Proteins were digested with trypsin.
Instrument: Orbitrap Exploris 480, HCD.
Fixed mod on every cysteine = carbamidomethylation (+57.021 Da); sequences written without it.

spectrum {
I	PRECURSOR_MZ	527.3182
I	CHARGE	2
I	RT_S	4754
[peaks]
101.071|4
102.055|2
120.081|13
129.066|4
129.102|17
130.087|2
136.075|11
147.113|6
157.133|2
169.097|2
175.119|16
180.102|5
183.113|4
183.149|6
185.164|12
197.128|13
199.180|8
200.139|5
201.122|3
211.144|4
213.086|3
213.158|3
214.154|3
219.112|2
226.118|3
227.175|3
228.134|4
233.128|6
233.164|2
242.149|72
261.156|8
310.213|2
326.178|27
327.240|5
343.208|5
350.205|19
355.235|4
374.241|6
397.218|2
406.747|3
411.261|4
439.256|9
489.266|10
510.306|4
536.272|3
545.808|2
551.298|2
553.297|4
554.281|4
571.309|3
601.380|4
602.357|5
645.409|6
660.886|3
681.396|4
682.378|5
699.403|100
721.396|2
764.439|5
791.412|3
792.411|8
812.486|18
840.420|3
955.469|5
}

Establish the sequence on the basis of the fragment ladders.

Precursor m/z = 527.3182, charge = 2+, neutral mass = 1052.622 Da.

y ions: C-terminus first, starting mass water plus a proton (19.018):
y1 147.113: +128.095 = K
y2 261.156: +114.043 = N
y3 374.241: +113.085 = L/I
y4 489.266: +115.025 = D
y6 699.403: +210.137 = a gap consistent with L/I + P
y7 812.486: +113.083 = L/I
Mass difference, last y ion to MH+: 241.14 = a gap consistent with L/I + Q

b series, N-terminal end first, starting from the mass of a proton (1.007):
b ion 129.066: +128.059 = a gap consistent with Q, or A + G
b ion 242.149: +113.083 = L/I
b ion 355.235: +113.086 = L/I

These steps get as far as (128.059 Da)LL(210.137 Da)DLNK, leaving the gaps open. Mass does not tell L from I, so L stands for either.

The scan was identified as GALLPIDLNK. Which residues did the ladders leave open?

GA accounts for the 128.059 gap (calc. 128.059).
PI accounts for the 210.137 gap (calc. 210.137).
Total: 1052.623 Da calculated, 1052.622 Da from the precursor.

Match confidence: high, 99%
Fragment annotation: 147.113 -> y1; 261.156 -> y2; 374.241 -> y3; 489.266 -> y4; 699.403 -> y6; 350.205 -> y6++; 812.486 -> y7; 406.747 -> y7++; 129.066 -> b2; 242.149 -> b3; 355.235 -> b4; 129.102 -> y1-H2O; 130.087 -> y1-NH3; 681.396 -> y6-H2O; 682.378 -> y6-NH3; 101.071 -> a2; 214.154 -> a3; 327.240 -> a4; 183.149 -> int LP-CO; 199.180 -> int LL-CO; 200.139 -> int LN-CO; 211.144 -> int LP; 227.175 -> int LL; 228.134 -> int LN; 439.256 -> int LPID; 553.297 -> int PIDLN